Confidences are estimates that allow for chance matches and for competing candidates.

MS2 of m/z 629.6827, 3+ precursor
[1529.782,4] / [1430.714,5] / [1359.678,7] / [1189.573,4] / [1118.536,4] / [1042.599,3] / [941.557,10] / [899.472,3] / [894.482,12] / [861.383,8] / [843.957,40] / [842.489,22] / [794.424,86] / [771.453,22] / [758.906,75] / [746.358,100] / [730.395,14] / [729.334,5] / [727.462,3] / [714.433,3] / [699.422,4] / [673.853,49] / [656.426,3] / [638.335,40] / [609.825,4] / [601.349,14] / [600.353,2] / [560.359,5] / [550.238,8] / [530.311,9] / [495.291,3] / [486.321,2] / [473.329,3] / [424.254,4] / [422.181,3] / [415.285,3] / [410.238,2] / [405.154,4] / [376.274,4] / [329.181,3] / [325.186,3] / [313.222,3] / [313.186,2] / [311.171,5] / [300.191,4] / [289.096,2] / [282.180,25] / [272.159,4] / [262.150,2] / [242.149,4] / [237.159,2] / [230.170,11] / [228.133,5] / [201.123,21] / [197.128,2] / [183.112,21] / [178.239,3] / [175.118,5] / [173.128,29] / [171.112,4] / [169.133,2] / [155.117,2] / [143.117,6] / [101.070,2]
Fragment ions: 101.070 imm. Q; 143.117 internal VA-CO; 169.133 internal PV-CO; 171.112 internal VA; 173.128 a2; 175.118 y1; 183.112 b2-H2O; 197.128 internal PV; 201.123 b2; 228.133 internal VQ; 230.170 cleaved tag; 242.149 internal AGL; 262.150 y2; 272.159 internal TVA; 282.180 b3-H2O; 289.096 internal QC(+57.02); 300.191 b3; 313.186 internal AGLA; 325.186 internal PVQ; 329.181 internal TVAG; 405.154 y3-NH3; 410.238 b5-H2O; 415.285 internal GK(+229.16); 422.181 y3; 486.321 internal AGK(+229.16); 530.311 internal GK(+229.16)D; 550.238 y4; 601.349 internal AGK(+229.16)D; 609.825 y8^2; 638.335 y9^2; 673.853 y10^2; 729.334 y6-NH3; 730.395 y11^2; 746.358 y6; 758.906 y12^2; 794.424 y13^2; 843.957 y14^2; 861.383 y7; 894.482 y15^2
Putative IDs: {"VTVAGLAGK(+229.16)DPVQC(+57.02)SR": 0.99}
Monoisotopic mass: 1886.0247 Da; Explained intensity: 83%; Backbone bonds with an ion: 14 of 15; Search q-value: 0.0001; From protein: DJ-1/PfpI domain-containing protein (PARK7, A0ABI7ZWL6); Organism: Felis catus; Order not shown by the fragments: P11-V12

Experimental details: The biological material was derived from Felis catus. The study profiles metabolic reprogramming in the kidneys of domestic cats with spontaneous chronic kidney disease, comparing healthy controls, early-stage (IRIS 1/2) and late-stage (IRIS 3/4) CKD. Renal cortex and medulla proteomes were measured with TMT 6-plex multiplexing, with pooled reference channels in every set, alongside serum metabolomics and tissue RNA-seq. The sample: material: kidney cortex. Peptides were produced with trypsin as the protease. The mass spectrometer used for acquisition was Orbitrap Fusion Lumos.